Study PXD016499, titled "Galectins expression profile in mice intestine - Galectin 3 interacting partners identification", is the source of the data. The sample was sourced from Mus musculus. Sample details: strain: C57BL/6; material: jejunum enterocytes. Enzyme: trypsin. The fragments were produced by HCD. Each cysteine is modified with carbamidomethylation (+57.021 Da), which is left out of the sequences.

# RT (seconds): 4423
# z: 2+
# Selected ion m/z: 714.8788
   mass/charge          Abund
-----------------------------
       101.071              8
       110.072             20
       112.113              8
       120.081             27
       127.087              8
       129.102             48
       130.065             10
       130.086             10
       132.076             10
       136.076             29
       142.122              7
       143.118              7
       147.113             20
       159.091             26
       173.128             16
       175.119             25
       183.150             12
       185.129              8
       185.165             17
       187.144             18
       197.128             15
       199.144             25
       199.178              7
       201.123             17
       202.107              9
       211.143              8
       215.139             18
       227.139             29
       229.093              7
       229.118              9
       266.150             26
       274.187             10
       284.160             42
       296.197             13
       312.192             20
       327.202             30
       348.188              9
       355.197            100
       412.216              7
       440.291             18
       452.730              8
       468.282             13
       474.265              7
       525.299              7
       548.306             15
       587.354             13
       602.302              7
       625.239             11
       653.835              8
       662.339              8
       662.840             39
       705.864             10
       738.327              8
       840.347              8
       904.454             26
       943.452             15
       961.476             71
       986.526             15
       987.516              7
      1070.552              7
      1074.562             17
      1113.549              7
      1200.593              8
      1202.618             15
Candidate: [Delta:H(2)C(2)]-ISGAIGPCVSLNSK (probable)
Theoretical neutral mass: 1427.7443 Da
Error: -0.8 ppm
Cleavages seen: 8 of 13
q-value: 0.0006
Marked peaks:
m/z 112.113: a1
m/z 129.102: y1-H2O
m/z 130.086: y1-NH3
m/z 147.113: y1
m/z 173.128: int(SL-CO)
m/z 185.129: int(AI)
m/z 199.144: a2
m/z 201.123: int(SL)
m/z 227.139: b2
m/z 266.150: b3-H2O
m/z 284.160: b3
m/z 327.202: a4
m/z 348.188: y3
m/z 355.197: b4
m/z 452.730: y8++
m/z 468.282: b5
m/z 525.299: b6
m/z 548.306: y5
m/z 904.454: y8
m/z 961.476: y9
m/z 1074.562: y10
m/z 1202.618: y12